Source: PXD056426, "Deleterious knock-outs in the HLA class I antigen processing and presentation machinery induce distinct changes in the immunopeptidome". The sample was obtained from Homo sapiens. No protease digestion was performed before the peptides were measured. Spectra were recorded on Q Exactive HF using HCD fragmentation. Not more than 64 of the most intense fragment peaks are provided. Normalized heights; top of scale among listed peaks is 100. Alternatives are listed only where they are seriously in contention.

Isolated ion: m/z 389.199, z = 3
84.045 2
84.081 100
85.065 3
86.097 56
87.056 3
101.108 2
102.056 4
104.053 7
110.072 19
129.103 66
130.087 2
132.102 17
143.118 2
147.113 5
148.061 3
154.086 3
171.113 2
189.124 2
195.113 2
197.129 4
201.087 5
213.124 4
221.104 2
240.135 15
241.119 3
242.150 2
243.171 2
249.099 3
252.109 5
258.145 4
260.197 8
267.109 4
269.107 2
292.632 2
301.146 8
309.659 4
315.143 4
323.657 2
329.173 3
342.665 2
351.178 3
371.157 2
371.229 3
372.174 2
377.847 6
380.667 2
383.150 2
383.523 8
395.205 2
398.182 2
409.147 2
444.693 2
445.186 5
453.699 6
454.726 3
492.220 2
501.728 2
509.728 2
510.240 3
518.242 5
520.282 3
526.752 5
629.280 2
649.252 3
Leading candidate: KEHNHMEKL
Assignment confidence: almost certain, 99%
Other contenders: -
Explained intensity: 63%
Residues the ladder does not order: K1-E2, M6-E7
Assignments: {"84.081": "imm(K-NH3)", "86.097": "imm(L/I)", "110.072": "imm(H)", "132.102": "y1", "240.135": "b2-H2O", "260.197": "y2", "383.523": "p-NH3³⁺", "104.053": "imm(M)", "453.699": "b7²⁺", "445.186": "b7-NH3²⁺", "258.145": "b2", "315.143": "b5-NH3²⁺", "102.056": "imm(E)", "510.240": "y8-H2O²⁺", "454.726": "y7²⁺", "520.282": "y4", "329.173": "y5²⁺", "371.229": "y3-H2O", "87.056": "imm(N)", "241.119": "b2-NH3", "84.045": "imm(E-H2O)", "323.657": "b5²⁺", "101.108": "a1", "629.280": "b5-NH3", "492.220": "b4-NH3", "243.171": "y2-NH3", "383.150": "int NHM", "395.205": "b3", "444.693": "b7-H2O²⁺", "380.667": "b6-NH3²⁺"}